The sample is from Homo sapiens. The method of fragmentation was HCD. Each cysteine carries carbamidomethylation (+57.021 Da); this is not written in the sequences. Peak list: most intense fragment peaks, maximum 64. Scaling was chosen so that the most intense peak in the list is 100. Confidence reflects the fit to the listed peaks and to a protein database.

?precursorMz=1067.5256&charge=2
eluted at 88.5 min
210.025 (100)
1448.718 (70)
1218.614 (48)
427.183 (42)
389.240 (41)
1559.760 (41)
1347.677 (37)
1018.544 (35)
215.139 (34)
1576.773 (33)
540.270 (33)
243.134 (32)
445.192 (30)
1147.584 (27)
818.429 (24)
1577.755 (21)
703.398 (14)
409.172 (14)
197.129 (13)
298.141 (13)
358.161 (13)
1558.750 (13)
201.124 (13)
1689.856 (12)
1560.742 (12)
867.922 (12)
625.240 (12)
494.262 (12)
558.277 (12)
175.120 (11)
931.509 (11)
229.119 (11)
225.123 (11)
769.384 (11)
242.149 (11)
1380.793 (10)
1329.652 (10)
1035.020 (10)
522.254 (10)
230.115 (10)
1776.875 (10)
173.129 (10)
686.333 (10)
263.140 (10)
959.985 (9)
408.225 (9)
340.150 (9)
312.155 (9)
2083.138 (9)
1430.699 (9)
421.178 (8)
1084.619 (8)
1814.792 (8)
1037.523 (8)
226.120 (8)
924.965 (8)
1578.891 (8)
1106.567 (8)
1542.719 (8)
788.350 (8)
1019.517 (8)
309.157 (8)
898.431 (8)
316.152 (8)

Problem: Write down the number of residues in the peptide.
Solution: Residue count: 19.

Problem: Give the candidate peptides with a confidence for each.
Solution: ELDSLQTEAESLDNTVKEL (confident)

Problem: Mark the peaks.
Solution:
173.129  SL-CO internal
201.124  SL internal
215.139  a2+
225.123  b2-H2O+
229.119  LD internal
230.115  QT internal
242.149  LQ internal
243.134  b2+
298.141  LDS-H2O internal
316.152  LDS internal
340.150  b3-H2O+
358.161  b3+
389.240  y3+
427.183  b4-H2O+
445.192  b4+
540.270  b5-H2O+
558.277  b5+
686.333  b6+
703.398  y6+
818.429  y7+
931.509  y8+
1018.544  y9+
1147.584  y10+
1218.614  y11+
1329.652  y12-H2O+
1347.677  y12+
1430.699  y13-H2O+
1448.718  y13+
1558.750  y14-H2O+
1576.773  y14+
1689.856  y15+
1776.875  y16+

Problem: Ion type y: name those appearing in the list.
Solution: y3, y6, y7, y8, y9, y10, y11, y12, y13, y14, y15 and y16.

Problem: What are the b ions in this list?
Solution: b2, b3, b4, b5 and b6.

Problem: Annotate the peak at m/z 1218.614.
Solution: The identity of the m/z 1218.614 peak is y11+: the last 11 residues (AESLDNTVKEL), charge 1+.